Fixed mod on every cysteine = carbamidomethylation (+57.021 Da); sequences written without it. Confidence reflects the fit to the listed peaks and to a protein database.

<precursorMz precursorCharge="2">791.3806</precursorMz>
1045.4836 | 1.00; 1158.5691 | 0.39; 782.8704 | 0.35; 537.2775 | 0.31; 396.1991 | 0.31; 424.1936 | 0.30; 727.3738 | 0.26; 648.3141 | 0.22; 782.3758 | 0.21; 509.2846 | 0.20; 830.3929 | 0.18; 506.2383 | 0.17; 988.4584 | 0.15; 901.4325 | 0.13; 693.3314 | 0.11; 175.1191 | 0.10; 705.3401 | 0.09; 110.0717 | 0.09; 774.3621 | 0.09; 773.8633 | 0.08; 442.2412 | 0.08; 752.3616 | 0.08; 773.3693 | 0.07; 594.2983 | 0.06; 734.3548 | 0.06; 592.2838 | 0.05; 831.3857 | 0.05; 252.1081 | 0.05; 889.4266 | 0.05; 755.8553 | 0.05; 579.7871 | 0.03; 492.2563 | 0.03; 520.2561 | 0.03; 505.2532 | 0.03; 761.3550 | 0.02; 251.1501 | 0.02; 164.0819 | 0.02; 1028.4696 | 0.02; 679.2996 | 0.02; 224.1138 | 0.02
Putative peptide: ATNHLGSAHTSACVR
Chance of being right: 99%
Monoisotopic mass: 1580.7478 Da; Precursor mass error: -0.7 ppm; Bond coverage: 12 of 14; Residues whose order the peaks leave open: A12-V14
What each peak is: 110.0717 H immonium, 175.1191 y1, 224.1138 internal NH-CO, 251.1501 internal HL, 252.1081 internal NH, 396.1991 a4, 424.1936 b4, 505.2532 y4, 509.2846 a5, 520.2561 b5-NH3, 537.2775 b5, 579.7871 y11 2+, 592.2838 y5, 594.2983 b6, 648.3141 y12 2+, 693.3314 y6, 705.3401 y13 2+, 734.3548 b8-H2O, 752.3616 b8, 755.8553 y14 2+, 782.3758 precursor-H2O 2+, 782.8704 precursor-NH3 2+, 830.3929 y7, 889.4266 b9, 901.4325 y8, 988.4584 y9, 1028.4696 y10-NH3, 1045.4836 y10, 1158.5691 y11

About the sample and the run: Sample from Nasonia vitripennis. Protein digestion was performed with trypsin. Mass spectrometer used: Q Exactive HF.